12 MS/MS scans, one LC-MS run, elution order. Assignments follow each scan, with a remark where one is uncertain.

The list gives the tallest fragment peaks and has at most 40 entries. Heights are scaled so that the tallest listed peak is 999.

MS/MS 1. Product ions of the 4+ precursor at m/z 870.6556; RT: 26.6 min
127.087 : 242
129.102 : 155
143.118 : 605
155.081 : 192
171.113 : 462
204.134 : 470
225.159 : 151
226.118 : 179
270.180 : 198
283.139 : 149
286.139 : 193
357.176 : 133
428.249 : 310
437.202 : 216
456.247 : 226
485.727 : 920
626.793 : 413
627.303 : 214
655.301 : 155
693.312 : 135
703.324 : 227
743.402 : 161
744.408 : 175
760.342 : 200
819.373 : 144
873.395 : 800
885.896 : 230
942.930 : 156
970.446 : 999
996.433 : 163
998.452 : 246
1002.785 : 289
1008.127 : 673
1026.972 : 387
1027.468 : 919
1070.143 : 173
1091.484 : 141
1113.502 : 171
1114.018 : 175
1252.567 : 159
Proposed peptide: no reliable match
Precursor neutral mass: 3478.593 Da

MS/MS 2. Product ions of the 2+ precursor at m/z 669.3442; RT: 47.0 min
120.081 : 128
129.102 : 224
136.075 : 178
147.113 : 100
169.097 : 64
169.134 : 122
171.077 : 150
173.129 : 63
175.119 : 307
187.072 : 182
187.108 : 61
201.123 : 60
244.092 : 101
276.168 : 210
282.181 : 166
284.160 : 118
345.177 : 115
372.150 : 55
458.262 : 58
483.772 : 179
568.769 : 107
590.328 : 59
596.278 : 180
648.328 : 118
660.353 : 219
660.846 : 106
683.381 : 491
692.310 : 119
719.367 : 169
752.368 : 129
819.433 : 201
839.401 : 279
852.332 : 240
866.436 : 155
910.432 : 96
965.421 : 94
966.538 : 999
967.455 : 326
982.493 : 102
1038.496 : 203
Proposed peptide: GEGGAP[+15.9949]GLP[+15.9949]GIAGPR
Certainty: 35%
Could also be: none in contention
Precursor neutral mass: 1336.674 Da
What each peak is:
175.119: y1
187.072: b2
244.092: b3
284.160: internal P[+15.9949]GL
372.150: b5
483.772: y10²⁺
683.381: y7
966.538: y10

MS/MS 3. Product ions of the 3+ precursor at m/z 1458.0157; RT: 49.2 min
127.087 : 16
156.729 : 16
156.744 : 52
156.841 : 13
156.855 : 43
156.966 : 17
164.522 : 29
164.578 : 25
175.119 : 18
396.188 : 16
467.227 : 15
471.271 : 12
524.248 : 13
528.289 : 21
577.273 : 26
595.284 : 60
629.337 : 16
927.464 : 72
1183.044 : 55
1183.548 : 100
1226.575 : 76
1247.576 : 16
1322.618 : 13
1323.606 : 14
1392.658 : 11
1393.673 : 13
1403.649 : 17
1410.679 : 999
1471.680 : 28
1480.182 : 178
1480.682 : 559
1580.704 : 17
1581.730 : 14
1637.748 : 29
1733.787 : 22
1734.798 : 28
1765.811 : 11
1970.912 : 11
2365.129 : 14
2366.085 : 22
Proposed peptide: WDPETGRSPSNPRDPANQVTGWLDGSAIYGSSHSWSDALR at M+2
Certainty: 45%
Could also be: none in contention
Precursor neutral mass: 4371.025 Da (M+2 peak)
What each peak is:
175.119: y1
396.188: internal PSNP
1183.044: y22²⁺
1183.548: y22²⁺ iso1
1480.682: b13
2365.129: y22

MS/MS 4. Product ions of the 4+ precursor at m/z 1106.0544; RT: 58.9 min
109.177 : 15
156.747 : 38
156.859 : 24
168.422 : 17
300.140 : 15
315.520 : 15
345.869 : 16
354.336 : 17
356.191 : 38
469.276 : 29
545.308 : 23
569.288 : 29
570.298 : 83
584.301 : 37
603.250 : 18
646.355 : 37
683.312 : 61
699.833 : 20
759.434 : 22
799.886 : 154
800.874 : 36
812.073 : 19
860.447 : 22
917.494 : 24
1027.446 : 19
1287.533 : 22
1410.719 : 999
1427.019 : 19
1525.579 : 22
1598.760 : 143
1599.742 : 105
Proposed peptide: LMYFC[+57.0215]TDQLGLEQDFEQKQMPDGKLLVDGFLLGIDVSR at M+2
Certainty: 55%
Could also be: none in contention
Precursor neutral mass: 4420.188 Da (M+2 peak)
What each peak is:
646.355: y6
759.434: y7
1410.719: y25²⁺
1599.742: b13

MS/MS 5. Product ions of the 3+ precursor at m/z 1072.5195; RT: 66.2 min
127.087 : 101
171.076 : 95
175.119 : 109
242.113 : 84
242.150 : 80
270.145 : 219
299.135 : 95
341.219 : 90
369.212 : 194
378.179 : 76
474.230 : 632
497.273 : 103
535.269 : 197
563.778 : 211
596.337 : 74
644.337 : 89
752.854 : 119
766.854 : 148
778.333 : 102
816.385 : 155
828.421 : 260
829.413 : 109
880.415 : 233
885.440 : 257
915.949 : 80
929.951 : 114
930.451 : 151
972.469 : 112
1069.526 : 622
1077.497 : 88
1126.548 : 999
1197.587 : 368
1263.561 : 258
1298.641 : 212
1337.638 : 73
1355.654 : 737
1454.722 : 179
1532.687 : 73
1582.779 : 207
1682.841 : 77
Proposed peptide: PFKDEFRPNLSHTGRGILSM[+15.9949]ANSGPNSNR
Certainty: 35%
Could also be: none in contention
Precursor neutral mass: 3214.537 Da
What each peak is:
175.119: y1
1263.561: y12
1355.654: y25-H2O²⁺

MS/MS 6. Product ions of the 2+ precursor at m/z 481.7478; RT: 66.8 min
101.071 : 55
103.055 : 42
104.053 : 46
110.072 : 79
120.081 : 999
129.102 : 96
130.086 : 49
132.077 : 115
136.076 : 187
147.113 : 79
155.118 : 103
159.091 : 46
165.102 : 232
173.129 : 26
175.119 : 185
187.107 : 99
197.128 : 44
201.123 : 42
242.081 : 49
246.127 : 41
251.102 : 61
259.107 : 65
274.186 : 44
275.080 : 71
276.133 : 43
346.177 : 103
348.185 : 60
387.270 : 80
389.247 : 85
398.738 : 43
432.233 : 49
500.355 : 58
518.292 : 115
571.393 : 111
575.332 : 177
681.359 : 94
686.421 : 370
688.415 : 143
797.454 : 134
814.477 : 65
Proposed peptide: NC[+57.0215]LWTLR
Certainty: 95%
Could also be: none in contention
Monoisotopic mass: 961.4804 Da
Precursor neutral mass: 961.481 Da
Peptide ends: one end was not made by the enzyme
Residues the ladder does not order: N1-C2, T5-L6
What each peak is:
159.091: imm(W)
175.119: y1
275.080: b2
389.247: y3
575.332: y4
688.415: y5

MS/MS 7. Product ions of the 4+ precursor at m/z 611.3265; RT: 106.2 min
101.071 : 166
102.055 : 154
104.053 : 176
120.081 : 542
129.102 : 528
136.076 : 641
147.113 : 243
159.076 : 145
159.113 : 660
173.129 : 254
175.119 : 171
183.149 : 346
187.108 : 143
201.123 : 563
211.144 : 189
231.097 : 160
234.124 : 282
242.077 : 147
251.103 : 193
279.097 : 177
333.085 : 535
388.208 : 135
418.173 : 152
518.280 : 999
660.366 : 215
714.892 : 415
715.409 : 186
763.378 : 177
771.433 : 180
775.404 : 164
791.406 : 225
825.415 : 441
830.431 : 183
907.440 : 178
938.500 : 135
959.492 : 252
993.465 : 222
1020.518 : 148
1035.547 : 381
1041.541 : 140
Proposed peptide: TVIKEGEEQLQTQHQKTFIGK
Certainty: 25%
Could also be: none in contention
Precursor neutral mass: 2441.277 Da
What each peak is:
101.071: imm(Q)
102.055: imm(E)
120.081: imm(F)
129.102: y1-H2O
147.113: y1
159.113: y3²⁺
173.129: a2
187.108: y2-NH3
201.123: b2
714.892: y12²⁺

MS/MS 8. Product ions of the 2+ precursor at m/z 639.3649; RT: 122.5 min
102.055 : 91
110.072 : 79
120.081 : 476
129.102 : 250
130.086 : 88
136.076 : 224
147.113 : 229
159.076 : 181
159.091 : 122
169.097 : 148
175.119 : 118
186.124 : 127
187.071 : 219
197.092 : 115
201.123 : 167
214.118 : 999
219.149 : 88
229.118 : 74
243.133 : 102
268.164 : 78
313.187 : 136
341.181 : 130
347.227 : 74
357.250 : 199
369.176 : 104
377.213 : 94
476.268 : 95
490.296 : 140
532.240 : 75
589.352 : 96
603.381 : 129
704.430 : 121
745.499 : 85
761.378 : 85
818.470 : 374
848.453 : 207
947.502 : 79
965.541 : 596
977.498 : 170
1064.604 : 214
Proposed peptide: VNVFNTILTTR
Certainty: 99%
Could also be: none in contention
Monoisotopic mass: 1276.7139 Da
From protein: Annexin A1 (ANXA1, P04083)
Residues: 218-228
Protein's organism: Homo sapiens
Precursor neutral mass: 1276.715 Da
Peptide ends: one end was not made by the enzyme
Residues the ladder does not order: V1-N2
What each peak is:
120.081: imm(F)
175.119: y1
186.124: a2
197.092: b2-NH3
214.118: b2
313.187: b3
377.213: y3
490.296: y4
603.381: y5
704.430: y6
818.470: y7
965.541: y8
1064.604: y9

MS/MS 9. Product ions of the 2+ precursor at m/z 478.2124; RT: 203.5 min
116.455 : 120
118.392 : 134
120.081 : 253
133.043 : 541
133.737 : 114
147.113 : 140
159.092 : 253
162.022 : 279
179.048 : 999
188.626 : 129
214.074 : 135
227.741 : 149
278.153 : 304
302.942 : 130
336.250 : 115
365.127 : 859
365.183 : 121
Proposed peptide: not identified
Precursor neutral mass: 954.410 Da

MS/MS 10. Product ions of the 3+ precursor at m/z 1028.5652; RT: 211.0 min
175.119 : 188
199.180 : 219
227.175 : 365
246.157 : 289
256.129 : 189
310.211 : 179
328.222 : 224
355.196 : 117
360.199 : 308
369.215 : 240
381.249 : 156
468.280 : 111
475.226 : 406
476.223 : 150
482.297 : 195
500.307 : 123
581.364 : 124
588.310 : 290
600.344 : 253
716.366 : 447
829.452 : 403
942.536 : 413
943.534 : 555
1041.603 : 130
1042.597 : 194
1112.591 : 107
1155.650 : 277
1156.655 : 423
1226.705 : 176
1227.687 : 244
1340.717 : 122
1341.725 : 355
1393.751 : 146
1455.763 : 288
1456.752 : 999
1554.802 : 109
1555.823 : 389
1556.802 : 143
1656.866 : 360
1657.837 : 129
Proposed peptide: IIEDLRAQIFANTVDNARIVLQIDNAR at M+2
Certainty: 85%
Could also be: none in contention
Monoisotopic mass: 3080.6731 Da
From protein: Keratin, type I cytoskeletal 18 (KRT18, P05783)
Residues: 132-158
Protein's organism: Homo sapiens
Precursor neutral mass: 3082.674 Da (M+2 peak)
Residues the ladder does not order: E3-F10, A11-R18, I19-V20
What each peak is:
175.119: y1
199.180: a2
227.175: b2
246.157: y2
328.222: a3
360.199: y3
475.226: y4
588.310: y5
600.344: b10²⁺
716.366: y6
829.452: y7
1041.603: y9
1042.597: y9 iso1

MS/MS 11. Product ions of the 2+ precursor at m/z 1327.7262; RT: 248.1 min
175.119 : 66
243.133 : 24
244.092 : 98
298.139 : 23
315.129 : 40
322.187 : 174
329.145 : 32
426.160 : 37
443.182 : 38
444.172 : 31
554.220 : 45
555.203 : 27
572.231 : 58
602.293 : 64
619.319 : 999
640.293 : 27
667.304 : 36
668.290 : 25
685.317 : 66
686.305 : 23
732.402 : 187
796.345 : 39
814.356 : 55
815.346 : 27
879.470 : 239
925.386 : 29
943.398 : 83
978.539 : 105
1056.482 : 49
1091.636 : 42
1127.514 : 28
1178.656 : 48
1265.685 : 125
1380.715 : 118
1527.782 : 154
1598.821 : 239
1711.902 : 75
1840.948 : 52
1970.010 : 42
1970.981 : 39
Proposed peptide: TTFHDGIVFSQRPVRLGERVALR
Certainty: 25%
Could also be: EQLEAEGQALLLAKETLTGELAGLR at M+1, probability 25%
Precursor neutral mass: 2653.438 Da
What each peak is for the first candidate:
175.119: y1

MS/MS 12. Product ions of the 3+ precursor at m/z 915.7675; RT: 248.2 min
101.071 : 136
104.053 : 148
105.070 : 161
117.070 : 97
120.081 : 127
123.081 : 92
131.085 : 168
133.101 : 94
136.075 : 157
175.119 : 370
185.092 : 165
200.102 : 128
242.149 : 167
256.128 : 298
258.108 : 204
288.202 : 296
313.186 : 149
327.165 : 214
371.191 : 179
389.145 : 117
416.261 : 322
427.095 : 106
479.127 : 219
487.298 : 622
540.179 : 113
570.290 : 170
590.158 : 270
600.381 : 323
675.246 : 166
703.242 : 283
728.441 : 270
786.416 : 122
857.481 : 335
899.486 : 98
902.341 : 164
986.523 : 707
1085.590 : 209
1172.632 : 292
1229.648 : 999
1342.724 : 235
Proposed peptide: YC[+47.9847]M[+15.9949]QLAQIQEMIGSVEEQLAQLR
Certainty: 85%
Could also be: none in contention
Monoisotopic mass: 2744.2819 Da
From protein: Keratin, type I cytoskeletal 14 (KRT14, P02533)
Residues: 366-388
Protein's organism: Homo sapiens
Precursor neutral mass: 2744.281 Da
Residues the ladder does not order: Y1-Q4, A6-Q7, I8-M11
What each peak is:
101.071: imm(Q)
104.053: imm(M)
136.075: imm(Y)
175.119: y1
200.102: internal AQ
242.149: internal QL
258.108: internal QE
288.202: y2
313.186: internal QLA
371.191: internal IQE
389.145: internal QEM
416.261: y3
427.095: internal C[+47.9847]M[+15.9949]Q
487.298: y4
540.179: internal C[+47.9847]M[+15.9949]QL
590.158: b4
600.381: y5
675.246: a5
703.242: b5
728.441: y6
857.481: y7
902.341: b7
986.523: y8
1085.590: y9
1172.632: y10
1229.648: y11
1342.724: y12

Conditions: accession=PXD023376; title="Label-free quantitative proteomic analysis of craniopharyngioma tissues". The sample is from Homo sapiens. Digestion: trypsin. Mass spectrometer Q Exactive Plus, fragmentation HCD.